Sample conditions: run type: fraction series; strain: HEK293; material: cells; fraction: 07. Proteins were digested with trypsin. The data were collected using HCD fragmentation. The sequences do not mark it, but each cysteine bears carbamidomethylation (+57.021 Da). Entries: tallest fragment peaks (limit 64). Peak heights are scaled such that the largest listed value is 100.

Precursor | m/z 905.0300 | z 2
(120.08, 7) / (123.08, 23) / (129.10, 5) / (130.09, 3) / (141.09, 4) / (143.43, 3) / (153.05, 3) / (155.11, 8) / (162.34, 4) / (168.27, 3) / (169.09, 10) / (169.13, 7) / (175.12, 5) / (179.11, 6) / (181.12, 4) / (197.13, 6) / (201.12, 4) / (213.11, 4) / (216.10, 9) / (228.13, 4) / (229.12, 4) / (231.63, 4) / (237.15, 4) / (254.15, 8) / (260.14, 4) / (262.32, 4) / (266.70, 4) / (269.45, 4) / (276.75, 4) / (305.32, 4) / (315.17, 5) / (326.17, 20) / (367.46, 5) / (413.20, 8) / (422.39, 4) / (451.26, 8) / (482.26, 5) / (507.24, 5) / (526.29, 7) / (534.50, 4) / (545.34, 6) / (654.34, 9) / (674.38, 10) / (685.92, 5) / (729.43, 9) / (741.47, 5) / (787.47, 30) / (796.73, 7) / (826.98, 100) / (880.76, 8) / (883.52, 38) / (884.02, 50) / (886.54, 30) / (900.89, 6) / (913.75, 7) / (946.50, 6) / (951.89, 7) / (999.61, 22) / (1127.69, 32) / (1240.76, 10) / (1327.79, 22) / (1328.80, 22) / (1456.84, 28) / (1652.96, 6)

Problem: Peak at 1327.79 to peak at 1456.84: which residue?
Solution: For a gap of 129.05, the match is glutamate (E), with residue mass 129.04.

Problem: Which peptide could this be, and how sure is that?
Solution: [+43.0058]-LPVESIQIVLEELRK - firm

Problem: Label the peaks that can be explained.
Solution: y4 at 545.34, y5 at 674.38, y6 at 787.47, y7 at 886.54, y8 at 999.61, y9 at 1127.69, y10 at 1240.76, y11 at 1327.79, y12 at 1456.84, y14 at 1652.96, y14++ at 826.98, b2 at 254.15, b4 at 482.26, y1-NH3 at 130.09, a1 at 129.10, internal-PV-CO at 169.13, internal-PV at 197.13, internal-SI at 201.12, internal-VE at 229.12, internal-PVE at 326.17, internal-PVES at 413.20, internal-PVESI at 526.29, internal-PVESIQ at 654.34, y11 isotope at 1328.80